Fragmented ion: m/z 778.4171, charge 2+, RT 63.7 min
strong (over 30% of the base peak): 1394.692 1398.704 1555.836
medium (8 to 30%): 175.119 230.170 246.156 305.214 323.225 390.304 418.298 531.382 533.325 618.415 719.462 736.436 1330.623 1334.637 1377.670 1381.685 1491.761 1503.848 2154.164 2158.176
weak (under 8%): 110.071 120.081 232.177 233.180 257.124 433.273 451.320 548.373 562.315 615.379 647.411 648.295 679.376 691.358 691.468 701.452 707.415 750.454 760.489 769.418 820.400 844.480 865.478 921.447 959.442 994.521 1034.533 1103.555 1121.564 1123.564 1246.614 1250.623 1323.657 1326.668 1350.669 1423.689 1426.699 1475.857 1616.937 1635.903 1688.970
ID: [TMTpro]-QEEETLSFIR
Posterior probability: 90%
Close rivals: -
Modifications: a TMTpro tag on the N-terminus
Formula: C62[13C]7H111N15[15N]2O23
Monoisotopic mass: 1554.8214 Da
Error: -1.1 ppm
Bonds covered: 8 of 9
From protein: Exocyst complex component 7 (Exoc7, O54922)
Neutral mass: 1554.820 Da
Fragment ions:
F immonium: 120.08
y1: 175.12
whole tag: 305.21
b1: 433.27
b2: 562.32
b3: 691.36
y6: 736.44
parent-H2O²⁺: 769.42
b4: 820.40
y7: 865.48
b5: 921.45
y8: 994.52
b6: 1034.53
b7-H2O: 1103.56
b7: 1121.56
y9: 1123.56
b8-H2O: 1250.62
parent: 1555.84

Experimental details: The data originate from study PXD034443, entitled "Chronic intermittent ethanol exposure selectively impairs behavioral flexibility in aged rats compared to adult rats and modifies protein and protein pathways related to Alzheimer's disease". The specimen is from Rattus norvegicus. The sample: material: hippocampus; time: aged (70 weeks old at start); tmt mix: ethanol gavage and water gavage rats; fraction: 15. For digestion, trypsin was used. Source instrument: Q Exactive HF.